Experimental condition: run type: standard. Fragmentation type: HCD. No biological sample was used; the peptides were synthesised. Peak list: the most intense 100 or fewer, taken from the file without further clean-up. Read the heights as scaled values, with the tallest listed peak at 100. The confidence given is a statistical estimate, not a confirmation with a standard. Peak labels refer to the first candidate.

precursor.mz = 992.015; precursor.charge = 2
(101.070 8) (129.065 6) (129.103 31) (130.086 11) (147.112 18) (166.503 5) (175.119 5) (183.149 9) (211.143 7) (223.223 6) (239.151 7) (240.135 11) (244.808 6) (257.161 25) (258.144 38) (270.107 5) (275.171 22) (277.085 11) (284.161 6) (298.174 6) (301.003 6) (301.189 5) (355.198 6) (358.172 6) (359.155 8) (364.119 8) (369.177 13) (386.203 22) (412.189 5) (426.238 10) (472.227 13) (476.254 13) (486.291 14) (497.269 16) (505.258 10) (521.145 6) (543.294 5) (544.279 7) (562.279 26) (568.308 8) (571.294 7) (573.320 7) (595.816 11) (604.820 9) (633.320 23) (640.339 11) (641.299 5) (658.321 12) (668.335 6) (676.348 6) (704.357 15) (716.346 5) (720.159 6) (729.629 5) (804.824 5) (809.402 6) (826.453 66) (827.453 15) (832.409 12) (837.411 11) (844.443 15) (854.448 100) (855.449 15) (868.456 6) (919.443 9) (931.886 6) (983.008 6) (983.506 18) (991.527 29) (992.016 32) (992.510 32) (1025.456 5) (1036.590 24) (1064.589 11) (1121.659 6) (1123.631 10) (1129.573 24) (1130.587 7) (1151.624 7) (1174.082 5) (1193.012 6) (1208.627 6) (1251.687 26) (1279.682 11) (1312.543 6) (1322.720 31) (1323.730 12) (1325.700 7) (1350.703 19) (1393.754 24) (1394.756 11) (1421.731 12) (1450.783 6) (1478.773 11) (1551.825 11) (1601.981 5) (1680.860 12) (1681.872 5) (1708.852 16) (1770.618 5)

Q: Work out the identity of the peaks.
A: y1+ +K (147.11), y2+ +Q (275.17), y4+ +TE (505.26), y5+ +G (562.28), y6+ +A (633.32), y7+ +A (704.36), y9+ +GA (832.41), y10+ +S (919.44), y12+ +PL (1129.57), y14+ +PV (1325.70), b4+ (472.23), b5+ +V (571.29), b6+ +S (658.32), b8+ +PV (854.45), b10+ +PL (1064.59), b11+ +S (1151.62), b12+ +G (1208.63), b12++ (604.82), b13+ +A (1279.68), b13++ (640.34), b14+ +A (1350.70), b15+ +A (1421.73), b16+ +G (1478.77), b18+ +TE (1708.85), y1-H2O+ (129.10), y1-NH3+ (130.09), y2-H2O+ (257.16), y2-NH3+ (258.14), y3-H2O+ (386.20), y5-H2O+ (544.28), b6-NH3+ (641.30), b8-NH3+ (837.41), b12-H2O++ (595.82), a5+ (543.29), a8+ (826.45), a10+ (1036.59), a14+ (1322.72), a15+ (1393.75), a18+ (1680.86), precursor-H2O++ (983.01), precursor-NH3++ (983.51), precursor++ (992.02), GA internal (129.07), PL-CO internal (183.15), PL internal (211.14), VSP internal (284.16), PLS internal (298.17), PLSG internal (355.20), TEQ internal (359.16), PLSGAA internal (497.27), immonium Q (101.07), a8+ iso1 (827.45), b8+ iso1 (855.45), precursor++ iso1 (992.51), a14+ iso1 (1323.73), a15+ iso1 (1394.76), a18+ iso1 (1681.87)

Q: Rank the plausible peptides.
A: NNSRVSPVPLSGAAAGTEQK
Certainty: 99%

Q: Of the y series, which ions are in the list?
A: y1, y2, y4, y5, y6, y7, y9, y10, y12 and y14.